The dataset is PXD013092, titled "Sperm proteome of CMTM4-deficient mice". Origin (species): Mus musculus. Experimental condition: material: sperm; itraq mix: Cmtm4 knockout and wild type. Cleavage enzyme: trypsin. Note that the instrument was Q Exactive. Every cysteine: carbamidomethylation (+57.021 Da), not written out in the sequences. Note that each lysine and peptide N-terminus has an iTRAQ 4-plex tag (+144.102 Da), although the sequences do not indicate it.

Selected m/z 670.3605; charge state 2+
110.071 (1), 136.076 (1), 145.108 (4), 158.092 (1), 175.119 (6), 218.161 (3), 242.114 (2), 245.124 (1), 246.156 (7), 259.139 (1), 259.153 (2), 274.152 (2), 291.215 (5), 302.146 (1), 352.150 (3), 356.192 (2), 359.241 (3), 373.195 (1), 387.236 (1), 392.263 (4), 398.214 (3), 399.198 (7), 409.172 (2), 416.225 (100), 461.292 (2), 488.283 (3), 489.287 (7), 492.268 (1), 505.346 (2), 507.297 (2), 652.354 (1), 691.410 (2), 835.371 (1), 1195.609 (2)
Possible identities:
1. NNFEGEITK - 90%
PTMs: only the fixed ones | Elemental formula: C53[13C]6H94N14[15N]2O19 | Calculated monoisotopic mass: 1338.7023 Da | Precursor mass error: +3.1 ppm | Explained intensity: 12% | Species: Mus musculus | Precursor neutral mass: 1338.706 Da | Residues the ladder does not order: F3-E4, G5-E6
Marked peaks:
110.071 1 unknown
136.076 1 unknown
145.108 4 tag ion
158.092 1 unknown
175.119 6 unknown
218.161 3 unknown
242.114 2 unknown
245.124 1 unknown
246.156 7 unknown
259.139 1 unknown
259.153 2 b1
274.152 2 unknown
291.215 5 y1
302.146 1 unknown
352.150 3 unknown
356.192 2 unknown
359.241 3 unknown
373.195 1 b2
387.236 1 unknown
392.263 4 y2
398.214 3 unknown
399.198 7 unknown
409.172 2 unknown
416.225 100 unknown
461.292 2 unknown
488.283 3 unknown
489.287 7 unknown
492.268 1 a3
505.346 2 y3
507.297 2 unknown
652.354 1 unknown
691.410 2 y5
835.371 1 b6
1195.609 2 unknown